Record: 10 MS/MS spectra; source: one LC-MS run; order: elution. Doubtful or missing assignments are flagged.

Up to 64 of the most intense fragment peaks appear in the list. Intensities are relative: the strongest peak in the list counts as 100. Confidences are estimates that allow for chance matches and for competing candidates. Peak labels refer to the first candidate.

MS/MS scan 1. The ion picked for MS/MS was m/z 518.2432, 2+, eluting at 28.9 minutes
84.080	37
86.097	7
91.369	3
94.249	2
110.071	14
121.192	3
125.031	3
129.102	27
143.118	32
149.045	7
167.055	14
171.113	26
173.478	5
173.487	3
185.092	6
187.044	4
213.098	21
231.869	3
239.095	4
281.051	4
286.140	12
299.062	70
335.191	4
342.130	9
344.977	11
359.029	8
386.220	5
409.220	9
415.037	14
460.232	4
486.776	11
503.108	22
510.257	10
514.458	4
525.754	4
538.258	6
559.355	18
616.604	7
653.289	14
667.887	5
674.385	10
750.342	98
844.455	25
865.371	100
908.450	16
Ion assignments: 213.098: y(2); 409.220: y(4); 538.258: y(5); 653.289: y(6); 750.342: y(7); 865.371: y(8); 171.113: b(2); 286.140: b(3); 143.118: a(2); 342.130: internal-PDE; 110.071: Imm-H
Ranked matches:
1) AVDPDEPVHG, probability 98%
Elemental formula: C44H66N12O17 | Monoisotopic mass: 1034.4669 Da | Cleavages seen: 6 of 9

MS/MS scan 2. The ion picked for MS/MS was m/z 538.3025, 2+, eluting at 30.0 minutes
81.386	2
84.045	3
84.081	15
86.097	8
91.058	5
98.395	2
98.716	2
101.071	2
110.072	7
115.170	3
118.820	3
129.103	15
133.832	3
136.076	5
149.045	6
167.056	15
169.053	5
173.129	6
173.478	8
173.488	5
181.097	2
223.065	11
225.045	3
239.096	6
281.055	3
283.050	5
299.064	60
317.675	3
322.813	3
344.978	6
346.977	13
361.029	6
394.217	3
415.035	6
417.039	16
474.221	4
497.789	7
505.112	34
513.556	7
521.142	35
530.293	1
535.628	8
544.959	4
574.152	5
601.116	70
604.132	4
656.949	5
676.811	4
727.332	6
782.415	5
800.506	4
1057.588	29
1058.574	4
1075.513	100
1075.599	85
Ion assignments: no ion series assigned
Ranked matches: unidentified

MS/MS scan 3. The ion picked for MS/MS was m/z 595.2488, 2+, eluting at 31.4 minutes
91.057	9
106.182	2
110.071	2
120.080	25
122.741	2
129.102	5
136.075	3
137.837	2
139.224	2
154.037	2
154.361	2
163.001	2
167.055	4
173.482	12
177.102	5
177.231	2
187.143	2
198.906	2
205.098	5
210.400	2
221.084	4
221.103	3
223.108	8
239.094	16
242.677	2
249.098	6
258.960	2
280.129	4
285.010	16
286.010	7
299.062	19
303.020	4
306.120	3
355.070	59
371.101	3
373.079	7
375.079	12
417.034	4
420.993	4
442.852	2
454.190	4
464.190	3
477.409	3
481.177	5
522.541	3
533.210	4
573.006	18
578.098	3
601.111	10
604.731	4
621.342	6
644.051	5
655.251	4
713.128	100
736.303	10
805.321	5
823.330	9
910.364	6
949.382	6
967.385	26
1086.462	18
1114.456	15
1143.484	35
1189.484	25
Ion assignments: 223.108: y(2); 280.129: y(3); 454.190: y(5); 249.098: b(2); 306.120: b(3); 464.190: b(5); 736.303: b(8); 823.330: b(9); 910.364: b(10); 967.385: b(11); 1114.456: b(12); 205.098: y(2)-H2O; 533.210: b(6)-H2O; 805.321: b(9)-H2O; 949.382: b(11)-H2O; 221.103: a(2); 1086.462: a(12); 1189.484: p; 110.071: Imm-H; 120.080: Imm-F
Ranked matches:
1) (-17.03)-QHGTGSGQSSGFG, probability 99%
Elemental formula: C48H68N16O20 | Monoisotopic mass: 1188.4796 Da | Cleavages seen: 8 of 12

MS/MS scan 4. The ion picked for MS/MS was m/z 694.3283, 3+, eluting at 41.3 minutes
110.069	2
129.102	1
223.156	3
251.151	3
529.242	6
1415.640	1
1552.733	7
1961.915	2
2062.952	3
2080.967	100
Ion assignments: 1552.733: y(13); 251.151: b(2); 529.242: b(4); 1961.915: b(16); 223.156: a(2); 2080.967: p; 110.069: Imm-H
Ranked matches:
1) HLYDPKM(+15.99)QTDKPFDQTT, probability 60%
2) anything else, probability 40%

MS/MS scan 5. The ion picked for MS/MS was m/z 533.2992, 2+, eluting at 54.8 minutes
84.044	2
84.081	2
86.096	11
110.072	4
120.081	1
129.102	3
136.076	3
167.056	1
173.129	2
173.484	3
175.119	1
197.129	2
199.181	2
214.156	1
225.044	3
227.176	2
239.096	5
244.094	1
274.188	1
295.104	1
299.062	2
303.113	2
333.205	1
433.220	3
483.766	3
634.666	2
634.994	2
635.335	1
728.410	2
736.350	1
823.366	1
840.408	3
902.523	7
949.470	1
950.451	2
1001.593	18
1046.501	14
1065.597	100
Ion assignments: no ion series assigned
Ranked matches: unassigned

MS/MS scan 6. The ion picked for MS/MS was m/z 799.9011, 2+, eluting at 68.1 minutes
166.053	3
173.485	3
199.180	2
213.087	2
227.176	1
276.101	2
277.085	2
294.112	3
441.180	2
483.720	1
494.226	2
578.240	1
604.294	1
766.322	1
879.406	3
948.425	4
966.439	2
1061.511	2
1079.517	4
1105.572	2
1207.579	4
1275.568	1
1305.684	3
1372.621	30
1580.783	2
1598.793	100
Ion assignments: 166.053: y(1); 294.112: y(2); 494.226: y(4); 1275.568: y(11); 1372.621: y(12); 227.176: b(2); 1105.572: b(10); 1305.684: b(12); 276.101: y(2)-H2O; 277.085: y(2)-NH3; 199.180: a(2); 1598.793: p; 441.180: internal-PPMD; 578.240: internal-PPMDH
Ranked matches:
1) ILPPMDHSTISLQM(+15.99), probability 90%
Elemental formula: C69H115N17O22S2 | Monoisotopic mass: 1597.7844 Da | Cleavages seen: 5 of 13

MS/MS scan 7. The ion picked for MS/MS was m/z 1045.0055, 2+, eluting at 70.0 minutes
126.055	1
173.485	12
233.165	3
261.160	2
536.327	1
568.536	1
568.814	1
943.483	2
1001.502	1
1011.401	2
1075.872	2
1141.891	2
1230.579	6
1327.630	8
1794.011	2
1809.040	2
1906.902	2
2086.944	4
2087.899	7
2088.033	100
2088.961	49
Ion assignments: no ion series assigned
Ranked matches: not identified

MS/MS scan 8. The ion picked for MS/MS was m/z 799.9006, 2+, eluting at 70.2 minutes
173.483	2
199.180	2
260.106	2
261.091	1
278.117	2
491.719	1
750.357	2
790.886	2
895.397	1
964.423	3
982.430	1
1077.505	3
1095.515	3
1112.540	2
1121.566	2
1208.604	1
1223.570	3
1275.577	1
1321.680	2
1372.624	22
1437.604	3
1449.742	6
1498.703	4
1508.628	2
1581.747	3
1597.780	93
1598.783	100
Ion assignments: 278.117: y(2); 1275.577: y(11); 1372.624: y(12); 1121.566: b(10); 1208.604: b(11); 1321.680: b(12); 1449.742: b(13); 260.106: y(2)-H2O; 261.091: y(2)-NH3; 199.180: a(2); 1598.783: p
Ranked matches:
1) ILPPM(+15.99)DHSTISLQM, probability 90%
Elemental formula: C69H115N17O22S2 | Monoisotopic mass: 1597.7844 Da | Cleavages seen: 6 of 13

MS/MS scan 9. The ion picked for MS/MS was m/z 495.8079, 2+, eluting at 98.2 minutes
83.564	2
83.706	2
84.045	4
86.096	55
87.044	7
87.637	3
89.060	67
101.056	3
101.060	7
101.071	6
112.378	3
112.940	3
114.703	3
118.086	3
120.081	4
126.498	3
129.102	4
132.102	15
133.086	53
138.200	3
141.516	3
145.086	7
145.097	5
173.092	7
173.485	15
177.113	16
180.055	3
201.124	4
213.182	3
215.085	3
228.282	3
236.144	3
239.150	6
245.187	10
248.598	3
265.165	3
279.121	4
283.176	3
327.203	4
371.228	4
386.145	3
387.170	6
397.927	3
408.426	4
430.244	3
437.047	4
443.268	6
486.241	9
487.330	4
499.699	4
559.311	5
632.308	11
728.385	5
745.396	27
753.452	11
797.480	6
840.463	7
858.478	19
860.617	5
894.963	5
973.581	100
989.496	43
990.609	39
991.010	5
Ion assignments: no ion series assigned
Ranked matches: no confident match

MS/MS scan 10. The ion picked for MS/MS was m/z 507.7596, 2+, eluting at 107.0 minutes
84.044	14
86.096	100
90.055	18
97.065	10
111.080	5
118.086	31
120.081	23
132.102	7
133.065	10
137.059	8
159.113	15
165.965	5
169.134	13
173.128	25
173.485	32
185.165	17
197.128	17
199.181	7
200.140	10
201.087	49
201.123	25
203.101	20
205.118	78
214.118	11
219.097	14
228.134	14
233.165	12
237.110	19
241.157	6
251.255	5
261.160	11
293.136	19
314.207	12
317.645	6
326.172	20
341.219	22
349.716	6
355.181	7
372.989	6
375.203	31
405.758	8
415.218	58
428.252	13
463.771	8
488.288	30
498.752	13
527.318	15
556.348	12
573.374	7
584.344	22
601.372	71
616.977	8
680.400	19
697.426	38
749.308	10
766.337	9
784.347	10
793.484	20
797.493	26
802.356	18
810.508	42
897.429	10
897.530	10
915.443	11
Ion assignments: no ion series assigned
Ranked matches: unidentified

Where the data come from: Origin (species): Homo sapiens. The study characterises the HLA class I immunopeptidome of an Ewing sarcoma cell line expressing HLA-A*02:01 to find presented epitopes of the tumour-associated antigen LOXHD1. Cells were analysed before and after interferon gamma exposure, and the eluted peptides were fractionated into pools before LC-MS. Protease digestion: not performed. The spectra were recorded on Orbitrap Fusion.